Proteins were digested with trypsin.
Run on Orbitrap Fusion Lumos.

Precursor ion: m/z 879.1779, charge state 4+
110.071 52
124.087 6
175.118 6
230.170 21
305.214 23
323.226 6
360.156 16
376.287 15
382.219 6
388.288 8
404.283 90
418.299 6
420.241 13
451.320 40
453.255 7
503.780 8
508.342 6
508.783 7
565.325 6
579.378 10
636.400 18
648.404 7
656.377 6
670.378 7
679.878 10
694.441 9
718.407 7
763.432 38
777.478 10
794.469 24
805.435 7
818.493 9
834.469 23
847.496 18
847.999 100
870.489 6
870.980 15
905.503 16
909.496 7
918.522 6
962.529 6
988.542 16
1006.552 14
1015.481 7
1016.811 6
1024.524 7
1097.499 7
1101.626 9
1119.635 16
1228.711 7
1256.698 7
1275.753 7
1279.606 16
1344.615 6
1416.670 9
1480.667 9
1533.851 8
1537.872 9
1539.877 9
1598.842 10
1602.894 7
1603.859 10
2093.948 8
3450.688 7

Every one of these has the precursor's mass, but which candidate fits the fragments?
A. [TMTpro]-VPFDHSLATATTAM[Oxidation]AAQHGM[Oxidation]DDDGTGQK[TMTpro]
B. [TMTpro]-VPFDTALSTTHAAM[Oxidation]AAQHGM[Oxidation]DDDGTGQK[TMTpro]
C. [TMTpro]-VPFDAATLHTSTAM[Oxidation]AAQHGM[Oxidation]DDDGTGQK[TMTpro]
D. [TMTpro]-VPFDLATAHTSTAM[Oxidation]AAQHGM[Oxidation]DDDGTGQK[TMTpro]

[TMTpro]-VPFDAATLHTSTAM[Oxidation]AAQHGM[Oxidation]DDDGTGQK[TMTpro], option C. Ion matches (b and y): 10 for A, 10 for B, 15 for C and 12 for D.

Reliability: confident
Fragment annotation: 451.320: y1, 579.378: y2, 636.400: y3, 794.469: y5, 909.496: y6, 1024.524: y7, 1480.667: y11, 404.283: b1, 648.404: b3, 763.432: b4, 834.469: b5, 905.503: b6, 1006.552: b7, 1119.635: b8, 1256.698: b9, 1279.606: y10-64, 1416.670: y11-64, 988.542: b7-18, 1101.626: b8-18, 1598.842: b13-18, 376.287: a1, 360.156: internal PFD, 110.071: immonium H, 305.214: whole tag